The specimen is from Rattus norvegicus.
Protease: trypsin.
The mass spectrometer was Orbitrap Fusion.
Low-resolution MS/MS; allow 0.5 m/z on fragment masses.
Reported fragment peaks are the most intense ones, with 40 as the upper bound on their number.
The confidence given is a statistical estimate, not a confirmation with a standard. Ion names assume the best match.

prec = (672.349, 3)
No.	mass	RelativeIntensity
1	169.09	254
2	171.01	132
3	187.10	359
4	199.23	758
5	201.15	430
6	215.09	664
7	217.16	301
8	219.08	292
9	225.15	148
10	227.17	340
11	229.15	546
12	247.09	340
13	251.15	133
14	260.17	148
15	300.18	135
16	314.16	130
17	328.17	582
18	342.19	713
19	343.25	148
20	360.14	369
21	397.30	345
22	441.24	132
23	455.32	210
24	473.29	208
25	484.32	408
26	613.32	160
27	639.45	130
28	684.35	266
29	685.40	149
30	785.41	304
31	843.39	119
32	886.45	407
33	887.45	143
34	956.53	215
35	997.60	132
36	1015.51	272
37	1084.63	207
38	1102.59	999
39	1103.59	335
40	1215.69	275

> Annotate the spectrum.
y2 +LK	260.17
y3 +H	397.30
y3++	199.23
y4 +S	484.32
y5 +E	613.32
y6 +A	684.35
y7 +T	785.41
y8 +T	886.45
y9 +E	1015.51
y10 +S	1102.59
y11 +L	1215.69
y17+++	639.45
b2 +VD	215.09
b3 +I	328.17
b4 +L	441.24
a2	187.10
a3	300.18
y6 isotope	685.40
y8 isotope	887.45
y10 isotope	1103.59

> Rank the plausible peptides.
VDILLDMLSETTAESHLK 99%

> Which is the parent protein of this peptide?
Protein chibby homolog 1 (Cby1, Q8K4I6), residues 95 to 112; number of other genes with the same peptide: 2.

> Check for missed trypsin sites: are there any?
No missed cleavages.

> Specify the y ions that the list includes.
y2, y3, y4, y5, y6, y7, y8, y9, y10, y11 and y17.